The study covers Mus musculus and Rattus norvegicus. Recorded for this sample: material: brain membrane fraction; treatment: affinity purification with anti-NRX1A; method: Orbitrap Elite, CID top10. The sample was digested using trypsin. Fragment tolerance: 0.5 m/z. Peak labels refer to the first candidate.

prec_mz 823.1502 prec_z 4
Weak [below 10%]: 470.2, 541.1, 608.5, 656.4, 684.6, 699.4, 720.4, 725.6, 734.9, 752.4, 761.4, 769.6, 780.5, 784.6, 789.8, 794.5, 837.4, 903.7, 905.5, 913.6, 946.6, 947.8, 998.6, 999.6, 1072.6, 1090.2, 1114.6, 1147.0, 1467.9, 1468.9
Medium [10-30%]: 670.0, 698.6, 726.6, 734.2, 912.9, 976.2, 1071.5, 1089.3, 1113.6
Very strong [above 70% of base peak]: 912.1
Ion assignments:
780.5  y7
837.4  y8 +G
1071.5  y10 +PH
670.0  y13^2+ +PGL
698.6  y14^2+ +G
769.6  y16^2+ +AA
912.1  y19^2+ +PST
608.5  y19^3+
976.2  y21^2+ +GA
1089.3  y23^2+ +PE
726.6  y23^3+
998.6  b10
1113.6  b11 +D
1467.9  b15
794.5  b8-18
784.6  a8
734.2  y15^2+ or b15^2+
999.6  b10 isotope
1072.6  y10 isotope
1114.6  b11 isotope
1468.9  b15 isotope
ID: SLEKGPSLSVDPEGAPSTAAGPGLPHGEGSTAC(cam)R
Confidence: highly likely
Chemical formula: C137H221N41O51S
Calculated monoisotopic mass: 3288.5681 Da
Precursor mass error: +1.1 ppm
Share of listed intensity explained: 76%
Organism: Mus musculus
Order not shown by the fragments: S1-V10, P12-E13, G14-A15, P16-T18, P22-L24, P25-H26, E28-R34